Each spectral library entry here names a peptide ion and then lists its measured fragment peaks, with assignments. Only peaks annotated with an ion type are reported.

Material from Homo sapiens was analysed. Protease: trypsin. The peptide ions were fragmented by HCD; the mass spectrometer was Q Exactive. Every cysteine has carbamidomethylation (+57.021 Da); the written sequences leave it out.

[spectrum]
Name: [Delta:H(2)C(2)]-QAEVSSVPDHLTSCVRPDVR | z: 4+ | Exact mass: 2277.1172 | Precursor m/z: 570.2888
# m/z	Height (%)	label
110.072	12	Imm-H
127.087	13	a_1
155.082	6	b_1
159.113	7	internal-VS-CO
175.071	3	internal-SS
175.119	12	y_1
187.108	5	internal-VS
198.124	18	a_2
201.124	11	internal-EV-CO
209.093	24	b_2-NH3
213.087	4	internal-PD
226.119	15	b_2
229.119	5	internal-EV
274.188	100	y_2
338.135	15	b_3-NH3
350.147	6	internal-PDH
355.161	12	b_3
447.237	11	y_11^3+
454.232	6	b_4
517.929	36	y_13^3+
545.280	11	y_9^2+
550.953	5	y_14^3+
601.821	11	y_10^2+
608.972	10	y_16^3+
670.350	22	y_11^2+
727.863	7	y_12^2+
767.880	6	y_13-NH3^2+
776.389	61	y_13^2+
869.439	4	y_15^2+
912.959	7	y_16^2+
Confidence: fairly high

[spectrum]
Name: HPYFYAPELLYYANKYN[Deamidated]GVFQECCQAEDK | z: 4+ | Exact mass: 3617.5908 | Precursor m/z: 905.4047
# m/z	Height (%)	label
110.071	9	Imm-H
120.081	87	Imm-F
129.102	45	y_1-H2O
130.086	14	y_1-NH3
133.043	9	Imm-C(cam)
136.075	100	Imm-Y
147.112	23	y_1
199.107	9	internal-PE-CO
227.102	33	internal-PE
235.119	54	b_2
243.146	12	internal-NK
262.139	42	y_2
276.133	22	internal-FQ
299.138	13	internal-YY-CO
327.132	9	internal-YY
340.186	15	internal-PEL
373.171	15	y_3-H2O
380.170	13	b_3-H2O
391.180	14	y_3
462.218	23	y_4
477.244	10	internal-YANK
503.226	10	b_8^2+
559.767	18	b_9^2+
575.216	9	y_9-H2O^2+
590.275	9	y_5
616.309	11	b_10^2+
708.317	12	b_5
750.302	22	y_6
779.349	45	b_6
910.335	38	y_7
987.428	15	b_8-H2O
1005.443	53	b_8
1021.364	9	y_8-H2O
1031.434	11	y_17^2+
1039.379	49	y_8
1100.519	11	b_9-H2O
1112.967	11	y_18^2+
1113.463	18	y_18^2+ isotope
1118.527	47	b_9
1150.403	13	y_9-NH3
1167.435	17	y_9
1194.497	18	y_19^2+
1213.597	10	b_10-H2O
1231.613	34	b_10
1314.510	14	y_10
1394.672	15	b_11
1470.587	14	y_12
1585.620	13	y_13
Confidence: fairly high